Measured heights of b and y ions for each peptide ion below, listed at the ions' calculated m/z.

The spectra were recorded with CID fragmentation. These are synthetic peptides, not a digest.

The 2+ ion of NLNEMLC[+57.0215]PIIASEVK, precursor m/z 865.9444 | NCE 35
342.177 = 1% b3
375.224 = 10% y3
462.256 = 9% y4
471.220 = 7% b4
508.776 = 2% y9++
533.293 = 26% y5
565.318 = 2% y10++
602.260 = 8% b5
630.838 = 2% y11++
646.377 = 13% y6
695.359 = 6% y12++
715.344 = 32% b6
752.381 = 28% y13++
759.461 = 4% y7
808.923 = 7% y14++
856.514 = 100% y8
875.375 = 7% b7
1016.544 = 88% y9
1085.512 = 7% b9
1129.629 = 44% y10
1198.596 = 14% b10
1260.669 = 25% y11
1269.633 = 7% b11
1356.665 = 4% b12
1389.712 = 9% y12
1485.708 = 2% b13
1503.755 = 6% y13
1584.776 = 7% b14

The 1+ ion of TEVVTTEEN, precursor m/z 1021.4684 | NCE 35
330.166 = 2% b3
391.146 = 3% y3
429.234 = 9% b4
492.194 = 12% y4
530.282 = 15% b5
593.241 = 35% y5
631.330 = 15% b6
692.310 = 26% y6
760.372 = 54% b7
791.378 = 23% y7
889.415 = 100% b8

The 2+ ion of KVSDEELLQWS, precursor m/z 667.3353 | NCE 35
292.129 = 27% y2
315.203 = 5% b3
420.188 = 19% y3
430.230 = 1% b4
521.774 = 4% b9++
533.272 = 12% y4
559.272 = 8% b5
614.814 = 82% b10++
646.356 = 6% y5
688.315 = 9% b6
775.398 = 3% y6
801.399 = 26% b7
914.483 = 59% b8
1019.468 = 1% y8
1042.542 = 100% b9
1106.500 = 2% y9

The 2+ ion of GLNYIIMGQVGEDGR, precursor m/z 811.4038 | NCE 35
232.140 = 3% y2
285.156 = 3% b3
347.167 = 12% y3
409.194 = 1% y8++
448.219 = 12% b4
474.714 = 1% y9++
476.210 = 17% y4
533.231 = 74% y5
561.303 = 30% b5
632.300 = 40% y6
669.330 = 2% y12++
674.387 = 33% b6
726.351 = 7% y13++
760.358 = 31% y7
782.893 = 8% y14++
817.380 = 62% y8
862.449 = 18% b8
948.420 = 87% y9
990.508 = 24% b9
1061.504 = 100% y10
1089.576 = 64% b10
1146.598 = 20% b11
1174.589 = 22% y11
1275.640 = 18% b12
1337.652 = 6% y12
1390.667 = 8% b13
1447.689 = 3% b14

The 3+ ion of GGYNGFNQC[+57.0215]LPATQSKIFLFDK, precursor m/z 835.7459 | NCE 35
278.114 = 3% b3
392.156 = 4% b4
409.208 = 3% y3
449.178 = 2% b5
522.292 = 3% y4
563.319 = 2% y9++
596.246 = 2% b6
613.843 = 7% y10++
649.361 = 5% y11++
669.361 = 6% y5
697.888 = 100% y12++
710.289 = 3% b7
782.445 = 6% y6
898.474 = 25% y15++
910.540 = 4% y7
918.939 = 2% b17++
955.496 = 80% y16++
992.473 = 1% b18++
997.572 = 5% y8
998.378 = 2% b9
1029.030 = 36% y17++
1049.015 = 4% b19++
1057.541 = 80% y18++
1111.463 = 6% b10
1114.562 = 32% y19++
1122.549 = 2% b20++
1125.630 = 2% y9
1180.062 = 4% b21++
1196.094 = 1% y20++
1226.678 = 1% y10
1394.768 = 6% y12

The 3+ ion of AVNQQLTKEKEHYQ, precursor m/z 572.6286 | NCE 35
171.113 = 2% b2
285.156 = 1% b3
310.140 = 10% y2
352.672 = 1% y5++
447.199 = 2% y3
481.241 = 2% y7++
531.764 = 4% y8++
541.273 = 2% b5
588.306 = 3% y9++
635.344 = 2% b11++
652.336 = 8% y10++
704.336 = 25% y5
716.365 = 9% y11++
755.405 = 5% b7
773.386 = 100% y12++
785.405 = 52% b13++
822.921 = 5% y13++
833.379 = 2% y6
1012.542 = 2% b9